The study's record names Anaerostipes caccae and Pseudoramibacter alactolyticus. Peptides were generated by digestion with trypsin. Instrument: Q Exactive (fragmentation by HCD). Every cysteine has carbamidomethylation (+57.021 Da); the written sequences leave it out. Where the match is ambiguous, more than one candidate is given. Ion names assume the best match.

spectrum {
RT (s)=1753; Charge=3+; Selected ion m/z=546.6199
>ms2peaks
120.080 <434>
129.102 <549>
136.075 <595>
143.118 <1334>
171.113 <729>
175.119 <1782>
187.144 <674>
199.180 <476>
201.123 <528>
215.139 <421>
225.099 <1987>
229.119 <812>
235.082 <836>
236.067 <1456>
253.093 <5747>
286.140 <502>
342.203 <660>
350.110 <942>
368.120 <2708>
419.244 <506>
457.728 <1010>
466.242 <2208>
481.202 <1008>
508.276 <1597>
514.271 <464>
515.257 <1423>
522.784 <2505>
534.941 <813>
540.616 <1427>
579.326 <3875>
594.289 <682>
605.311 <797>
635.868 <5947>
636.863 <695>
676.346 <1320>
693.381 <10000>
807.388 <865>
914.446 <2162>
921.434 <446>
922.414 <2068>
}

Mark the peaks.
175.119 y1 +R, 515.257 y5, 466.242 y8^2+ +PYR, 522.784 y9^2+ +L, 579.326 y10^2+ +L, 635.868 y11^2+ +L, 693.381 y12^2+ +D, 508.276 y13^3+ +H, 253.093 b2 +DH, 368.120 b3 +D, 481.202 b4 +L, 594.289 b5 +L, 914.446 y8-17, 457.728 y8-17^2+, 514.271 y9-17^2+, 235.082 b2-18, 350.110 b3-18, 225.099 a2, 540.616 p-18^3+, 201.123 DL-28 internal, 229.119 DL internal, 342.203 DLL internal, 136.075 Y immonium

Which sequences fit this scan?
- DHDLLLPYRPGGER	0.99